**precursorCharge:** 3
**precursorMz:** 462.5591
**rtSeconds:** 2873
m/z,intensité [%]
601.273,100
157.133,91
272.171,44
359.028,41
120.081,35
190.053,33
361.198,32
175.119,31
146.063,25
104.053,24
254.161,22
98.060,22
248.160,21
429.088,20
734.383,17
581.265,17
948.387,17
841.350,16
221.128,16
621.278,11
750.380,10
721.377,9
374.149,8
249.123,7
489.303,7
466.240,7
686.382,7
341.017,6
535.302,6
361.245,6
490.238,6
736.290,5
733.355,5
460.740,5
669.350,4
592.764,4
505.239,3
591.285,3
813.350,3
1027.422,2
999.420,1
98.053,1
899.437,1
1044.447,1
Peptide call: AIPRPDDMEWR (99%)
Calculated mass: 1384.6558 Da | Precursor mass error: -0.2 ppm | Matched intensity: 48% | Cleavages seen: 6 of 10 | Source protein: Poly(A) RNA polymerase GLD2 (Tent2, Q91YI6) | Location: 416-426 | Taxon: Mus musculus | Stretches of unproven order: A1-I2, P3-R4, P5-D7
Matched peaks:
175.119,y(1)
361.198,y(2)
490.238,y(3)
621.278,y(4)
948.387,y(7)
601.273,y(9)^2
592.764,y(9)-NH3^2
157.133,a(2)
254.161,PR internal
466.240,PRPD internal
581.265,PRPDD internal
104.053,M immonium

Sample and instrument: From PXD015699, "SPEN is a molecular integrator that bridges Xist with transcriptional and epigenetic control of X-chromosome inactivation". The material is from Mus musculus. Experimental condition: material: nuclear extract; extract: GFP-trap immunoprecipitate. The peptides result from digestion with trypsin. Instrument used: Q Exactive HF-X. Fragmentation used: HCD.